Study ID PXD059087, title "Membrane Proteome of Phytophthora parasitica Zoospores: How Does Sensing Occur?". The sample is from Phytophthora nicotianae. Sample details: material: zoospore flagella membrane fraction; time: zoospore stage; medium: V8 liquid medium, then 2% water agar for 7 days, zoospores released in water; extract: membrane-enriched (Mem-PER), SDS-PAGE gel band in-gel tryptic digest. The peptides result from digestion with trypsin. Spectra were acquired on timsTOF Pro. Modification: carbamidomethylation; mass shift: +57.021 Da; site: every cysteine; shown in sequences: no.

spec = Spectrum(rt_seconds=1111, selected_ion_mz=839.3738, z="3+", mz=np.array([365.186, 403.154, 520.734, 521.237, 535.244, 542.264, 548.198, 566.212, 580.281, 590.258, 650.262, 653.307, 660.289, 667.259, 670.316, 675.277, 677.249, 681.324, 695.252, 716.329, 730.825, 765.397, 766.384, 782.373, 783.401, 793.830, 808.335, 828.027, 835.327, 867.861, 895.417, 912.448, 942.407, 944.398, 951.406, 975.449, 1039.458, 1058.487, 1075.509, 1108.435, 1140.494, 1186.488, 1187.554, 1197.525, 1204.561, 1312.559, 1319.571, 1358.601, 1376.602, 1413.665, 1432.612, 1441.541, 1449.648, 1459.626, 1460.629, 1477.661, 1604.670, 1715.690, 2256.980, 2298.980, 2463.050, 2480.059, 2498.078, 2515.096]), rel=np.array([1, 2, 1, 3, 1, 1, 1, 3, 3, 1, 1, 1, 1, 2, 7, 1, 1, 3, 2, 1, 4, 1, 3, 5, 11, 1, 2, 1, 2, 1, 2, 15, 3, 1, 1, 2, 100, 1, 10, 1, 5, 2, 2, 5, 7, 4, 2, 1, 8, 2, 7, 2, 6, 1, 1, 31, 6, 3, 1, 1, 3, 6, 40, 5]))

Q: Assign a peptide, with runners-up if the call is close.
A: QLQDGQIEYEDGTPCTTSQM(+15.99)AK - 99%

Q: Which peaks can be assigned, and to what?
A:
365.186	y3
580.281	y5
681.324	y6
782.373	y7
942.407	y8
1039.458	y9
1140.494	y10
1197.525	y11
1312.559	y12
1604.670	y14
542.264	b5
670.316	b6
783.401	b7
912.448	b8
1075.509	b9
1204.561	b10
1319.571	b11
1376.602	b12
1477.661	b13
2298.980	b20
590.258	y11-18^2
793.830	y14-18^2
1715.690	y15-18
2256.980	y20-18
765.397	b7-18
766.384	b7-17
895.417	b8-17
1058.487	b9-17
1358.601	b12-18
1459.626	b13-18
1460.629	b13-17
1449.648	a13
535.244	int. IEYE
675.277	int. PCTTSQ